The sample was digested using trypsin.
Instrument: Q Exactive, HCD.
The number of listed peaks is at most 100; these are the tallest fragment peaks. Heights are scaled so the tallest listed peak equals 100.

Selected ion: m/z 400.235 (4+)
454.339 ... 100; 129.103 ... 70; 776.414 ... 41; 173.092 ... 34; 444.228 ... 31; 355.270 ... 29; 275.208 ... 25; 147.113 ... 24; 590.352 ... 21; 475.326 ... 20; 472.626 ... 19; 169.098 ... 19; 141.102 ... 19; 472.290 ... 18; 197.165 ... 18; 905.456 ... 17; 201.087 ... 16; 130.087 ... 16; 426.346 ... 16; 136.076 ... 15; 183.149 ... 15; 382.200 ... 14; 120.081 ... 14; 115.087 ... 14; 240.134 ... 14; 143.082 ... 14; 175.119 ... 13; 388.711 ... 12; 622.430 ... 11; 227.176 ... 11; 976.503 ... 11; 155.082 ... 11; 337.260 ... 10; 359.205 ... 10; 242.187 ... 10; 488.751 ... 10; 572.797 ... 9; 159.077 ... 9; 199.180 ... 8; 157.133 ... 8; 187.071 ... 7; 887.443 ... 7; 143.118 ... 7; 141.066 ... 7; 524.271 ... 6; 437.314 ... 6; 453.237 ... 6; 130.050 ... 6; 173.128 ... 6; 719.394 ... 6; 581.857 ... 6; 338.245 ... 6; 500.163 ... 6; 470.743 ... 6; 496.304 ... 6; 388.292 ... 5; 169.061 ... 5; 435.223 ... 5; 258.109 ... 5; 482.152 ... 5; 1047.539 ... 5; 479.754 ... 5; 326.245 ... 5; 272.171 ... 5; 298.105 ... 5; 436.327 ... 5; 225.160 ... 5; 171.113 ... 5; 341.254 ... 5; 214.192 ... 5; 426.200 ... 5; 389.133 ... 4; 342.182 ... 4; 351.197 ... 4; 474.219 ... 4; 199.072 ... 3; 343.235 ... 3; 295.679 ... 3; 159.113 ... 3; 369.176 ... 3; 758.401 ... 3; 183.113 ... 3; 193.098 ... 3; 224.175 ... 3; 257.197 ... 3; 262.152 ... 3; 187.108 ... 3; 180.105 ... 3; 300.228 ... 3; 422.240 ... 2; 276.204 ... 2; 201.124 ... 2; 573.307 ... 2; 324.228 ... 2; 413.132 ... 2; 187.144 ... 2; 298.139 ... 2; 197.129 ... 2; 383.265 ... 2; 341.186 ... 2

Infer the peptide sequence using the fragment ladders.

The neutral mass calculated from the precursor m/z 400.235 and charge 4+ is 1596.911 Da.

The y series goes from the C-terminus, and its starting value is water plus a proton (19.018):
y1 147.113: +128.095 = K
y2 275.208: +128.095 = K
y3 388.292: +113.084 = L/I
y4 475.326: +87.034 = S
y5 590.352: +115.026 = D
y6 719.394: +129.042 = E
y7 776.414: +57.020 = G
y8 905.456: +129.042 = E
y9 976.503: +71.047 = A
y10 1047.539: +71.036 = A
From the last y ion to the intact peptide (MH+): 550.38 = a gap that this step does not resolve

b series read N-terminus first; origin at a proton (1.007):
b2 242.187: +241.180 = a mass that would fit K + L/I
b3 355.270: +113.083 = L/I
b4 454.339: +99.069 = V
b6 622.430: +168.091 = a mass that would fit A + P

From b 454.339, y 1047.539 and the neutral mass: 97.05 = P

Together the steps give {241.180}LVPAAEGEDSLKK, with each open stretch written as its mass. L = Leu or Ile.

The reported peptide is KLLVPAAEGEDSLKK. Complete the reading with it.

- KL: calculated 241.179, observed 241.180
Its calculated mass is 1596.909 Da, and the precursor gives 1596.911.

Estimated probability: 99%
Marked peaks: y(1) +K = 147.11 | y(2) +K = 275.21 | y(3) +L = 388.29 | y(4) +S = 475.33 | y(4)^3 = 159.11 | y(5) +D = 590.35 | y(5)^2 = 295.68 | y(6) +E = 719.39 | y(7) +G = 776.41 | y(7)^2 = 388.71 | y(8) +E = 905.46 | y(8)^2 = 453.24 | y(9) +A = 976.50 | y(9)^2 = 488.75 | y(10) +A = 1047.54 | y(10)^2 = 524.27 | y(11)^2 +P = 572.80 | y(11)^3 = 382.20 | b(2) +KL = 242.19 | b(3) +L = 355.27 | b(4) +V = 454.34 | b(6) +PA = 622.43 | y(1)-18 = 129.10 | y(1)-17 = 130.09 | y(2)-18 = 257.20 | y(6)-18^2 = 351.20 | y(7)-18 = 758.40 | y(8)-18 = 887.44 | y(8)-18^2 = 444.23 | b(2)-18 = 224.18 | b(2)-17 = 225.16 | b(3)-18 = 337.26 | b(3)-17 = 338.25 | b(4)-18 = 436.33 | b(4)-17 = 437.31 | a(2) = 214.19 | a(4) = 426.35 | int. AA-28 = 115.09 | int. PA-28 = 141.10 | int. AA = 143.08 | int. EG-28 = 159.08 | int. EG-18 = 169.06 | int. PA = 169.10 | int. AE-28 = 173.09 | int. SL-28 = 173.13 | int. SL-18 = 183.11 | int. EG = 187.07 | int. VP = 197.13 | int. LL-28 = 199.18 | int. AE = 201.09 | int. SL = 201.12 | int. LL = 227.18 | int. PAA = 240.13 | int. AEG = 258.11 | int. LLV = 326.25 | int. PAAE = 369.18 | int. GEDS = 389.13 | int. PAAEG = 426.20